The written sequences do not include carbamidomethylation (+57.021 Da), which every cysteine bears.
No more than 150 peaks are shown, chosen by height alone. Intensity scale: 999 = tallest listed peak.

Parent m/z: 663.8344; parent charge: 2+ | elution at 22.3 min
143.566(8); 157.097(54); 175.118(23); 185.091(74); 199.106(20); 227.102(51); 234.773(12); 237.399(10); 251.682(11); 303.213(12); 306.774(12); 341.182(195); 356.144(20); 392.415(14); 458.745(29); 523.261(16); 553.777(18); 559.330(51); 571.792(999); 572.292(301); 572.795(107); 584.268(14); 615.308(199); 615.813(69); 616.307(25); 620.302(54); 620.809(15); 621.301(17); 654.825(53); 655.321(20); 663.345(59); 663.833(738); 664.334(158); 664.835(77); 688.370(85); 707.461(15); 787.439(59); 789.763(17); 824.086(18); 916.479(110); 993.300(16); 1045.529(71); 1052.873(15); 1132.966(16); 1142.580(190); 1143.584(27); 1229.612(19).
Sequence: PSPEEVEQQKR
Conf.: 99%
Elemental formula: C55H91N17O21
Calculated monoisotopic mass: 1325.6575 Da
Precursor error: -2.5 ppm
Intensity explained: 87%
Cleavages seen: 9 of 10
Source protein: Vasodilator-stimulated phosphoprotein (VASP, P50552)
Taxon: Homo sapiens
Measured neutral mass: 1325.654 Da
Residues the ladder does not order: none
Interpreted peaks:
175.118,y1
303.213,y2
559.330,y4
688.370,y5
787.439,y6
916.479,y7
458.745,y7++
1045.529,y8
523.261,y8++
1142.580,y9
571.792,y9++
1229.612,y10
615.308,y10++
185.091,b2
157.097,a2
654.825,prec-H2O++
663.833,prec++
199.106,internal-PE-CO
227.102,internal-PE
356.144,internal-PEE
572.292,y9++ isotope
572.795,y9++ 2nd isotope
615.813,y10++ isotope
655.321,prec-H2O++ isotope
664.334,prec++ isotope
664.835,prec++ 2nd isotope
1143.584,y9 isotope

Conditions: Biological source: Homo sapiens. Fragmentation | HCD.